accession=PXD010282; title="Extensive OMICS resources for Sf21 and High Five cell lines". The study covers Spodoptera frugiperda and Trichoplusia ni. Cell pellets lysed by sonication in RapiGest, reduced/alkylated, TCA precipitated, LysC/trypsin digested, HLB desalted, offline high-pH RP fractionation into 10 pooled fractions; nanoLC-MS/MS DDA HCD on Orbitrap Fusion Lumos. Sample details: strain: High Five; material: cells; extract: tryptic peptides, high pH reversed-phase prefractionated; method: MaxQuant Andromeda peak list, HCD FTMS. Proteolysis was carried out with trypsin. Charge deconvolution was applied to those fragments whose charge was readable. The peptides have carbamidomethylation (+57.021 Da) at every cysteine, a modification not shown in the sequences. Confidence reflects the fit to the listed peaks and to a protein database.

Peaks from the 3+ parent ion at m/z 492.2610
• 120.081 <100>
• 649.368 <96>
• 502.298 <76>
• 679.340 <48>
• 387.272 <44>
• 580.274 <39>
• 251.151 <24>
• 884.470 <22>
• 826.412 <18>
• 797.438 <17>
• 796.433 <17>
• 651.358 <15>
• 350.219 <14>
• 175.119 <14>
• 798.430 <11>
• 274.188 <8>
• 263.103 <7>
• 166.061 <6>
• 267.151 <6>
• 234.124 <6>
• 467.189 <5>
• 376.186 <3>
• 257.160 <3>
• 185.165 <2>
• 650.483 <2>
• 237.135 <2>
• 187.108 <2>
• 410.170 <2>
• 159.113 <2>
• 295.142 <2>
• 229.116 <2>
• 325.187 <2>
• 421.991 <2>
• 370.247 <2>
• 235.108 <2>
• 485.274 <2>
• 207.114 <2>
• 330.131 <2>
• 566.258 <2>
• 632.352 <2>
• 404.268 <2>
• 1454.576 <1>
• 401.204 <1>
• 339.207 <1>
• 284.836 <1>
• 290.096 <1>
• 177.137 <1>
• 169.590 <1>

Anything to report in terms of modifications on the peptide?
Yes, the peptide carries deamidation on N4.

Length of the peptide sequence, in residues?
12 amino acid residues.

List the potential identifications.
IHVN(deam)DVFFDLVR [high]

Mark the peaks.
175.12  y1+
274.19  y2+
387.27  y3+
502.30  y4+
649.37  y5+
325.19  y5++
796.43  y6+
251.15  b2+
350.22  b3+
580.27  b5+
679.34  b6+
826.41  b7+
257.16  y2-NH3+
370.25  y3-NH3+
485.27  y4-NH3+
229.12  DL internal
235.11  FD-CO internal
237.14  HV internal
263.10  FD internal
267.15  FF-CO internal
295.14  FF internal
330.13  VN(deam)D internal
376.19  FDL internal
410.17  FFD internal
467.19  HVN(deam)D internal
120.08  immonium F
797.44  y6+ isotope